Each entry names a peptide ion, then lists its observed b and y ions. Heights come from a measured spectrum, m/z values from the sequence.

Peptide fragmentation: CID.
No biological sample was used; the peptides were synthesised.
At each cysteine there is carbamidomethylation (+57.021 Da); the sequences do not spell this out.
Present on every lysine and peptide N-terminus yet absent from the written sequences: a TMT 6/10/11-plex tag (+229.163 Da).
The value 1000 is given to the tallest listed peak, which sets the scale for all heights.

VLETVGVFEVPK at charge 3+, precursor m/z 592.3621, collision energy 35
#1 237.168=20 (y2^2+)
#2 286.702=10 (y3^2+)
#3 329.239=10 (b1)
#4 376.276=230 (y1)
#5 424.758=20 (y5^2+)
#6 473.328=1000 (y2)
#7 474.292=140 (y6^2+)
#8 502.803=30 (y7^2+)
#9 552.337=20 (y8^2+)
#10 571.365=80 (b3)
#11 572.397=110 (y3)
#12 602.861=100 (y9^2+)
#13 672.413=20 (b4)
#14 701.440=60 (y4)
#15 771.481=30 (b5)
#16 828.503=30 (b6)
#17 848.508=10 (y5)
#18 927.571=90 (b7)
#19 1203.682=20 (b9)
#20 1302.751=10 (b10)

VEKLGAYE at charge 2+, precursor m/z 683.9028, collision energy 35
#1 311.124=30 (y2)
#2 329.239=100 (b1)
#3 455.266=20 (y6^2+)
#4 458.281=150 (b2)
#5 464.815=270 (b4^2+)
#6 493.326=450 (b5^2+)
#7 519.787=20 (y7^2+)
#8 528.845=800 (b6^2+)
#9 552.266=20 (y5)
#10 610.376=1000 (b7^2+)
#11 815.539=50 (b3)
#12 909.524=180 (y6)
#13 928.623=20 (b4)
#14 985.645=20 (b5)
#15 1038.567=230 (y7)
#16 1056.682=60 (b6)

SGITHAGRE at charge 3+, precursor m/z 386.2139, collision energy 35
#1 148.060=43 (y1)
#2 285.143=702 (y5^2+)
#3 304.162=43 (y2)
#4 317.202=21 (b1)
#5 335.667=213 (y6^2+)
#6 361.183=340 (y3)
#7 363.211=489 (b5^2+)
#8 374.224=277 (b2)
#9 398.729=85 (b6^2+)
#10 432.220=1000 (y4)
#11 487.308=319 (b3)
#12 505.291=128 (b8^2+)
#13 569.279=213 (y5)
#14 588.355=447 (b4)

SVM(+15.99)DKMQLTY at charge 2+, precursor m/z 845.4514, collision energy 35
#1 317.202=70 (b1)
#2 416.271=80 (b2)
#3 506.789=30 (y6^2+)
#4 518.299=30 (b5^2+)
#5 524.271=10 (y4)
#6 563.306=40 (b3)
#7 583.819=110 (b6^2+)
#8 637.820=10 (y8^2+)
#9 647.849=470 (b7^2+)
#10 655.312=40 (y5)
#11 678.333=480 (b4)
#12 687.354=10 (y9^2+)
#13 704.391=720 (b8^2+)
#14 754.914=1000 (b9^2+)
#15 1012.570=870 (y6)
#16 1035.591=30 (b5)
#17 1127.597=80 (y7)
#18 1166.631=40 (b6)
#19 1274.632=50 (y8)
#20 1294.690=20 (b7)
#21 1373.701=40 (y9)

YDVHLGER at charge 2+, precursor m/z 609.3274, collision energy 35
#1 175.119=40 (y1)
#2 304.162=10 (y2)
#3 361.183=40 (y3)
#4 372.698=110 (b4^2+)
#5 393.234=80 (b1)
#6 429.240=50 (b5^2+)
#7 457.750=90 (b6^2+)
#8 474.267=50 (y4)
#9 508.260=1000 (b2)
#10 522.272=130 (b7^2+)
#11 710.394=730 (y6)
#12 744.388=160 (b4)
#13 825.421=150 (y7)
#14 857.472=100 (b5)
#15 914.493=40 (b6)
#16 1043.536=270 (b7)

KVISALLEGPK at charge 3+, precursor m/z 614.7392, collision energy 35
#1 237.168=40 (y2^2+)
#2 294.218=30 (b1^2+)
#3 330.200=40 (y4^2+)
#4 343.752=110 (b2^2+)
#5 376.276=190 (y1)
#6 386.742=50 (y5^2+)
#7 400.294=140 (b3^2+)
#8 443.810=140 (b4^2+)
#9 473.328=740 (y2)
#10 479.328=380 (b5^2+)
#11 522.319=90 (y8^2+)
#12 530.350=750 (y3)
#13 535.871=930 (b6^2+)
#14 578.861=80 (y9^2+)
#15 587.428=50 (b1)
#16 592.413=1000 (b7^2+)
#17 656.934=850 (b8^2+)
#18 659.393=460 (y4)
#19 685.445=520 (b9^2+)
#20 686.497=410 (b2)
#21 733.971=30 (b10^2+)
#22 772.477=220 (y5)
#23 799.581=20 (b3)
#24 885.561=150 (y6)
#25 886.613=70 (b4)
#26 956.598=20 (y7)
#27 957.650=40 (b5)
#28 1043.630=40 (y8)
#29 1070.734=140 (b6)
#30 1183.818=20 (b7)